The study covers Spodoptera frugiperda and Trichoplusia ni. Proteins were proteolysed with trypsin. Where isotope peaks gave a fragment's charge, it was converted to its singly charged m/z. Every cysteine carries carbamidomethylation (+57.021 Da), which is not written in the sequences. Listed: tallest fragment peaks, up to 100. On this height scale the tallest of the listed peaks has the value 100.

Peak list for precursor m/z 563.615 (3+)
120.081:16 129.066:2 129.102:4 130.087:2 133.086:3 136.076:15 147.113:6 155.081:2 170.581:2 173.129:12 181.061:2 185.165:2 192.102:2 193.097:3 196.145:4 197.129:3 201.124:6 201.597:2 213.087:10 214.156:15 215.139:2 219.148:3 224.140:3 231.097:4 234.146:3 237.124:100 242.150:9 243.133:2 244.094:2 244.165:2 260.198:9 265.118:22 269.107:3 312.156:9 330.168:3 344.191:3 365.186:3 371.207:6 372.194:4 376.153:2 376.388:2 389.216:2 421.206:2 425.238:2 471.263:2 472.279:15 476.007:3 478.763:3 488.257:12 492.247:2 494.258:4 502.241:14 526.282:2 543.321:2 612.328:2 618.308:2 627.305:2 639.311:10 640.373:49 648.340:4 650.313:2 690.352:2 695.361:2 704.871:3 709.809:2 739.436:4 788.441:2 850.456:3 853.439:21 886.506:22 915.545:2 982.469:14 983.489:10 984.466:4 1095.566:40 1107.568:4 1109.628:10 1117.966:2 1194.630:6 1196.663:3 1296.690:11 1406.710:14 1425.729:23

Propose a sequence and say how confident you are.
TYETVLETIHHMSK, confident

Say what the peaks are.
ion	m/z
y1 +K	147.11
y2 +S	234.15
y3 +M	365.19
y4 +H	502.24
y5 +H	639.31
y7 +TI	853.44
y8 +E	982.47
y9 +L	1095.57
y10 +V	1194.63
y11(2+) +T	648.34
b2 +TY	265.12
y1-H2O	129.10
y1-NH3	130.09
y12-H2O	1406.71
b3-H2O	376.15
a2	237.12
TV-CO internal	173.13
TI-H2O internal	197.13
TV internal	201.12
ET-H2O internal	213.09
TI internal	215.14
ET internal	231.10
LE internal	243.13
HM internal	269.11
ETV-H2O internal	312.16
ETV internal	330.17
imm(Y)	136.08

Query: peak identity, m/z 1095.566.
The peak at m/z 1095.566 belongs to y9, i.e. the last 9 residues (LETIHHMSK), charge 1+.

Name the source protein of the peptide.
26S proteasome non-ATPase regulatory subunit 11 (LOC118269382, A0A2H1W556, Spodoptera frugiperda), residues 395 to 408 (shared; other genes: 1).

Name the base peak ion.
m/z 237.124 represents a2, namely the first 2 residues (TY), charge 1+, minus CO.